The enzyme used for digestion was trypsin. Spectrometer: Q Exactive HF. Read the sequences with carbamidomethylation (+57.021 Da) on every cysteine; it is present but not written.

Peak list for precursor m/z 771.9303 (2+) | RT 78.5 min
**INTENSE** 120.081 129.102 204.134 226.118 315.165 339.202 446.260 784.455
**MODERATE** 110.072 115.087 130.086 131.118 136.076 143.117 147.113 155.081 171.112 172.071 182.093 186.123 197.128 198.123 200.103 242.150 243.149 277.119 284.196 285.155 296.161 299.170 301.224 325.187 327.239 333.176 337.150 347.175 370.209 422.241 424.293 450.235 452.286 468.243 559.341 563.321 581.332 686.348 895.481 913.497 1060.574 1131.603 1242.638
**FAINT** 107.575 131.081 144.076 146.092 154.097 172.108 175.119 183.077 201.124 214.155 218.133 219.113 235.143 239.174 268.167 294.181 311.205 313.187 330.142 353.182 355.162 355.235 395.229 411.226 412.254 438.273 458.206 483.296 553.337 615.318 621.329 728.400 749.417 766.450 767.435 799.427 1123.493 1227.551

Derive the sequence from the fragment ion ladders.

At charge 2+, a precursor m/z of 771.9303 gives a neutral mass of 1541.846 Da.

y ladder as read from the C-terminus, with water plus a proton (19.018) as the base:
y1 147.113: +128.095 = K
y2 204.134: +57.021 = G
y3 333.176: +129.042 = E
y4 446.260: +113.084 = L/I
y5 559.341: +113.081 = L/I
y7 784.455: +225.114 = a gap, perhaps P + Q
y8 913.497: +129.042 = E
y9 1060.574: +147.077 = F
y10 1131.603: +71.029 = A
Between the last y ion and the whole peptide (MH+): 411.25 = residues not identified by this step

With a proton (1.007) as the starting point, the b ladder from the N-terminus reads:
b2 171.112: +170.105 = a gap, perhaps A + V, or G + L/I
b3 284.196: +113.084 = L/I
b4 412.254: +128.058 = Q
b5 483.296: +71.042 = A

Partial sequence: [gap 170.105]LQAFE[gap 225.114]LLEGK. Each L may be isoleucine.

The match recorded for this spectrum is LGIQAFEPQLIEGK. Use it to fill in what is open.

170.105: LG, 170.106 by calculation
225.114: PQ, 225.111 by calculation
The peptide's calculated mass is 1541.845 Da.

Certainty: confident
Annotated peaks: 147.113 -> y1+, 204.134 -> y2+, 333.176 -> y3+, 446.260 -> y4+, 559.341 -> y5+, 784.455 -> y7+, 913.497 -> y8+, 1060.574 -> y9+, 1131.603 -> y10+, 171.112 -> b2+, 284.196 -> b3+, 412.254 -> b4+, 483.296 -> b5+, 129.102 -> y1-H2O+, 130.086 -> y1-NH3+, 186.123 -> y2-H2O+, 315.165 -> y3-H2O+, 766.450 -> y7-H2O+, 767.435 -> y7-NH3+, 895.481 -> y8-H2O+, 1242.638 -> y11-NH3+, 621.329 -> y11-H2O++, 395.229 -> b4-NH3+, 143.117 -> a2+, 172.108 -> int. QA-CO, 198.123 -> int. PQ-CO, 200.103 -> int. QA, 214.155 -> int. IQ-CO, 219.113 -> int. AF, 226.118 -> int. PQ, 242.150 -> int. IQ, 277.119 -> int. FE, 299.170 -> int. GIQ, 313.187 -> int. IQA, 337.150 -> int. EPQ-H2O, 339.202 -> int. PQL, 355.162 -> int. EPQ, 355.235 -> int. QLI, 370.209 -> int. GIQA, 452.286 -> int. PQLI, 468.243 -> int. EPQL, 581.332 -> int. PQLIE, 120.081 -> Imm-F